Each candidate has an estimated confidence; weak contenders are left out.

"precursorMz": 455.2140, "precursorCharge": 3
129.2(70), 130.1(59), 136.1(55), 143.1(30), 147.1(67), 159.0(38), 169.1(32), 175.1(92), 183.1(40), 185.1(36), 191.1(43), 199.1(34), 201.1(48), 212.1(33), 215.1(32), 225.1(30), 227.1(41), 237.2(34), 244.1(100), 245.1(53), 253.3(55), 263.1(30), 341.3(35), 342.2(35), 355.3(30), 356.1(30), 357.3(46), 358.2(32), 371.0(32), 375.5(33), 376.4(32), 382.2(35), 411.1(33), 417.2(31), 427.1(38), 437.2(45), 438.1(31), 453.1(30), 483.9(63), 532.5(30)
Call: LSVHS[+79.9663]VEDLER - 0.90 or LS[+79.9663]VHSVEDLER - 0.05
PTMs: phosphorylation on S5
Monoisotopic mass: 1362.6181 Da
Share of listed intensity explained: 13%
Source protein: Golgi-associated PDZ and coiled-coil motif-containing protein (Gopc, Q8BH60)
Neutral mass: 1362.620 Da
Order not shown by the fragments: L1-S2, V3-H4, S5-D8, L9-E10
Peak assignments, taking the likeliest candidate: {"y1+": 175.1, "b2+": 201.1, "y3+": 417.2, "b4+": 437.2}

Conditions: Species: Mus musculus. Instrument | Orbitrap Fusion Lumos. Fragment m/z values are accurate only to about 0.5.